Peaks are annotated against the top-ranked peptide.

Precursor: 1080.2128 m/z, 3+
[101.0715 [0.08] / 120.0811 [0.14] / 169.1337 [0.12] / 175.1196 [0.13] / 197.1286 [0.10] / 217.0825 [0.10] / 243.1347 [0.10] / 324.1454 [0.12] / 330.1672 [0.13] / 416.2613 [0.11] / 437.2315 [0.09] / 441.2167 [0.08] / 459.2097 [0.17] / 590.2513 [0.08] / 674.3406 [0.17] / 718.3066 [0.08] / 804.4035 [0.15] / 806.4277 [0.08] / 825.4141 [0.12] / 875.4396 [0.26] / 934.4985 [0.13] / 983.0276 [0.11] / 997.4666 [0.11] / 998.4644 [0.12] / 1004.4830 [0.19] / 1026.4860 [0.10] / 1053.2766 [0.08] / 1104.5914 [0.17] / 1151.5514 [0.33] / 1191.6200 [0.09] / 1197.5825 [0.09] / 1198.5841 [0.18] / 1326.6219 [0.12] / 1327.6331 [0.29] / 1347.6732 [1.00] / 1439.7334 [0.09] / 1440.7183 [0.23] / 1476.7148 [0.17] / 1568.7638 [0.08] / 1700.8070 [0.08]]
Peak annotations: 175.1196: y1 +R; 416.2613: y3 +QL; 804.4035: y6 +C(cam)LD; 875.4396: y7 +A; 1004.4830: y8 +E; 1151.5514: y9 +F; 1347.6732: y11 +PV; 674.3406: y11++; 1476.7148: y12 +E; 324.1454: b2 +WH; 437.2315: b3 +L; 806.4277: b6 +LQQ; 1104.5914: b9 +QGL; 1191.6200: b10 +S; 169.1337: int PV-CO; 197.1286: int PV; 243.1347: int LE; 101.0715: Q immonium; 120.0811: F immonium
Suggested sequence: WHLLQQQGLSGSQQGLEPVFEAC(cam)LDQLR selected as M+1 [90%]
Modified residues: carbamidomethylation on C23
Calculated monoisotopic mass: 3236.6037 Da
Backbone bonds with an ion: 13 of 27
Organism: Homo sapiens

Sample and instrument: Species of origin: Homo sapiens. Recorded for this sample: material: stimulated saliva; extract: LysC and trypsin digest; method: nano-LC C18 reversed phase, Q Exactive HF, top12 DDA HCD. Digestion of the proteins employed trypsin. Fragmentation by HCD.